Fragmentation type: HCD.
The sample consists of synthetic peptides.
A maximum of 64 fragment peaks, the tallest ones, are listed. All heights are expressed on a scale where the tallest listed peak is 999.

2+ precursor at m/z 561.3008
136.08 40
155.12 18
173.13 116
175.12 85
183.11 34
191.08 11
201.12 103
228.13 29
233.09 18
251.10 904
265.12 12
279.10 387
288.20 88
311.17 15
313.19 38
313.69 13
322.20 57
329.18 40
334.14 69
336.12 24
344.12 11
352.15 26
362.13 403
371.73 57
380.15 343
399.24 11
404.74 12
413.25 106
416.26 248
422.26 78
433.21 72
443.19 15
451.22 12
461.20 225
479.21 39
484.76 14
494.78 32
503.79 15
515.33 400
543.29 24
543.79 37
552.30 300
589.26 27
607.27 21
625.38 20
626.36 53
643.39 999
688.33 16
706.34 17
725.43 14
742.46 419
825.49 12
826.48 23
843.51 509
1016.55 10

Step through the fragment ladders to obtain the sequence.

Precursor neutral mass is 1120.587 Da (m/z 561.3008, charge state 2+).

From the C-terminus, the y series, with water plus one proton (19.018) as its origin:
y1 175.12: +156.10 = R
y2 288.20: +113.08 = L/I
y3 416.26: +128.06 = Q
y4 515.33: +99.07 = V
y5 643.39: +128.06 = Q
y6 742.46: +99.07 = V
y7 843.51: +101.05 = T
MH+ - last y ion: 278.08 = a gap (could be D + Y, or M + M(+15.99), in either order)

In the b series, reading runs from the N-terminus and begins at a proton (1.007):
b2 279.10: +278.09 = a gap (could be D + Y, or F + M, or M + M(+15.99), in either order)
b3 380.15: +101.05 = T
b4 479.21: +99.06 = V
b5 607.27: +128.06 = Q
b6 706.34: +99.07 = V
End of the b ladder to MH+ - H2O: 397.24 = unidentified residues

Partial sequence: [gap 278.09]TVQVQLR. L stands for leucine or isoleucine, which have the same mass.

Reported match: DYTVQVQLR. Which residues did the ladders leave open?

DY accounts for the 278.09 gap (calc. 278.090).
Peptide mass: 1120.588 Da (calculated).

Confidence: 0.99
Interpreted peaks:
- 175.12: y1
- 288.20: y2
- 416.26: y3
- 515.33: y4
- 643.39: y5
- 322.20: y5(2+)
- 742.46: y6
- 371.73: y6(2+)
- 843.51: y7
- 422.26: y7(2+)
- 503.79: y8(2+)
- 279.10: b2
- 380.15: b3
- 479.21: b4
- 607.27: b5
- 706.34: b6
- 399.24: y3-NH3
- 626.36: y5-NH3
- 725.43: y6-NH3
- 825.49: y7-H2O
- 826.48: y7-NH3
- 413.25: y7-H2O(2+)
- 494.78: y8-H2O(2+)
- 362.13: b3-H2O
- 461.20: b4-H2O
- 589.26: b5-H2O
- 688.33: b6-H2O
- 251.10: a2
- 352.15: a3
- 451.22: a4
- 552.30: parent-H2O(2+)
- 173.13: int TV-CO
- 183.11: int TV-H2O
- 201.12: int TV
- 228.13: int VQ
- 265.12: int YT
- 311.17: int TVQ-H2O
- 329.18: int TVQ
- 136.08: imm(Y)